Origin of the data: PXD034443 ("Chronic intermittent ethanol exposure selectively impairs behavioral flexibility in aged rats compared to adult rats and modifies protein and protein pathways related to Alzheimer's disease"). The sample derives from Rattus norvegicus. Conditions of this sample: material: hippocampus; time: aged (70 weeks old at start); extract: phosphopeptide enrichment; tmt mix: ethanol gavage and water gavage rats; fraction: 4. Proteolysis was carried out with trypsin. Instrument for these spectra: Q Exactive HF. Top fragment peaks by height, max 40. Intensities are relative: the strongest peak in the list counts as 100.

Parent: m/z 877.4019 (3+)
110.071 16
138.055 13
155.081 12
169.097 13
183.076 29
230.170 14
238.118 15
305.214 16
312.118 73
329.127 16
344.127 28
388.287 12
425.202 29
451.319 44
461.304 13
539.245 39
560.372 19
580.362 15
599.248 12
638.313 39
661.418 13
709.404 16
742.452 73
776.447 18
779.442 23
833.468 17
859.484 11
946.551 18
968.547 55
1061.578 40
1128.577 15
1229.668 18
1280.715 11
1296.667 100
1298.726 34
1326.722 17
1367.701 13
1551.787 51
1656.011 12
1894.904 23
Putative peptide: (+42.01)-S(+79.97)AELNVPMDPSAPAC(+57.02)PEPGHK(+304.21)
Probability correct: 0.99
Next best: none close
Modified residues: acetylation on the N-terminus, phosphorylation on S1, carbamidomethylation on C15 and a TMTpro tag on K21
Error: -1.5 ppm
Bonds covered: 8 of 20
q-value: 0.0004
Order not shown by the fragments: S1-V6, P7-D9, P10-S11, P13-A14, P16-E17, P18-H20
Ions assigned: y9 1296.667 | b3-H3PO4 312.118 | y4 742.452 | y6 968.547 | y12 1551.787 | y1 451.319 | b6-H3PO4 638.313 | b5-H3PO4 539.245 | b4-H3PO4 425.202 | b2-H3PO4 183.076 | int(PMD) 344.127 | y15 1894.904 | int(PAC(+57.02)) 329.127 | tag ion 305.214 | imm H 110.071 | y7 1128.577 | y10 1367.701 | int(AP) 169.097 | int(PMDPSA) 599.248 | int(PG) 155.081